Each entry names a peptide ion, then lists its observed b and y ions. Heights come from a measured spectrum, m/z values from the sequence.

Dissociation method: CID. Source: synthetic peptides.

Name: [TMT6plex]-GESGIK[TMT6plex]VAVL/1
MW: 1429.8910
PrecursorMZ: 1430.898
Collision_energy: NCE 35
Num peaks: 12
503.266 1 b3+
560.288 4 b4+
673.372 7 b5+
758.534 8 y5+
871.618 1 y6+
928.639 3 y7+
1015.671 11 y8+
1030.630 73 b6+
1129.698 68 b7+
1144.714 3 y9+
1200.735 91 b8+
1299.804 100 b9+

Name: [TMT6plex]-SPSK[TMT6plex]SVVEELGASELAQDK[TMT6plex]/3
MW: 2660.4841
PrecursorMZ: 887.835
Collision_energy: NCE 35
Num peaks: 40
345.703 4 y4++
376.276 4 y1+
414.255 2 b2+
473.292 2 b5++
491.303 7 y2+
501.287 2 b3+
510.282 4 y7++
545.801 5 y8++
572.361 4 b7++
574.311 4 y9++
619.361 4 y3+
630.854 9 y10++
695.375 36 y11++
757.945 69 b10++
809.430 7 y13++
858.964 15 y14++
865.490 53 b13++
902.481 2 y15++
930.012 100 b14++
932.525 36 y6+
945.577 4 b5+
986.554 95 b15++
1019.557 67 y7+
1022.072 75 b16++
1044.645 9 b6+
1086.102 36 b17++
1090.594 29 y8+
1124.625 4 y17++
1143.714 73 b7+
1147.616 78 y9+
1173.152 20 y18++
1260.700 18 y10+
1272.756 7 b8+
1389.742 9 y11+
1401.799 9 b9+
1514.883 7 b10+
1518.785 7 y12+
1571.905 4 b11+
1617.853 16 y13+
1642.942 4 b12+

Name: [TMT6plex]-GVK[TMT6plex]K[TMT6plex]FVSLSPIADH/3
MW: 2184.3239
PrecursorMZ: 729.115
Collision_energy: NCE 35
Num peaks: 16
271.104 3 y2+
342.141 3 y3+
550.892 2 b4++
552.278 5 y5+
624.426 3 b5++
639.310 9 y6+
673.960 11 b6++
717.476 6 b7++
774.018 13 b8++
817.534 36 b9++
839.426 1 y8+
866.060 2 b10++
922.602 28 b11++
938.494 3 y9+
958.121 25 b12++
1015.635 100 b13++

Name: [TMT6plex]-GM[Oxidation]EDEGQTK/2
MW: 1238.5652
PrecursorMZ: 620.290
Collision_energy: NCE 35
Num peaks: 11
248.160 8 y2+
433.241 33 y4+
434.227 8 b2+
562.283 100 y5+
563.270 42 b3+
677.310 8 y6+
678.297 83 b4+
807.339 33 b5+
864.361 8 b6+
992.419 25 b7+
1093.467 17 b8+

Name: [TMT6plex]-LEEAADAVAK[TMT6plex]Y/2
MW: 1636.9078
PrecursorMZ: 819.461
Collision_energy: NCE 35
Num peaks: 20
343.254 10 b1+
472.297 22 b2+
539.339 20 y2+
583.816 1 y9++
601.339 32 b3+
610.376 32 y3+
672.377 23 b4+
709.445 13 y4+
728.924 100 b10++
743.414 18 b5+
780.482 78 y5+
858.441 85 b6+
895.509 18 y6+
929.478 24 b7+
966.546 18 y7+
1028.546 25 b8+
1037.583 24 y8+
1099.583 13 b9+
1166.625 15 y9+
1295.668 14 y10+

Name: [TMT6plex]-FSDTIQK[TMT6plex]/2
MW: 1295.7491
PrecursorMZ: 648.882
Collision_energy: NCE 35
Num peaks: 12
376.276 23 y1+
377.239 20 b1+
464.271 9 b2+
504.334 23 y2+
579.298 100 b3+
617.418 22 y3+
680.345 13 b4+
718.466 85 y4+
793.429 15 b5+
833.493 12 y5+
920.525 29 y6+
921.488 21 b6+

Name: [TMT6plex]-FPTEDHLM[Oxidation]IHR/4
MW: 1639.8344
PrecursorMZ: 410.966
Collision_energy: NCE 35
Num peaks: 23
175.119 18 y1+
274.818 64 y6+++
286.652 6 y4++
312.178 18 y2+
313.161 55 y7+++
343.194 61 y5++
377.239 73 b1+
389.857 3 y9+++
422.208 3 y10+++
425.262 21 y3+
469.237 85 y7++
474.291 36 b2+
478.737 6 b6++
489.582 12 b10+++
533.759 100 y8++
535.279 12 b7++
572.297 12 y4+
575.339 15 b3+
584.282 30 y9++
608.797 6 b8++
685.381 3 y5+
704.382 6 b4+
819.409 3 b5+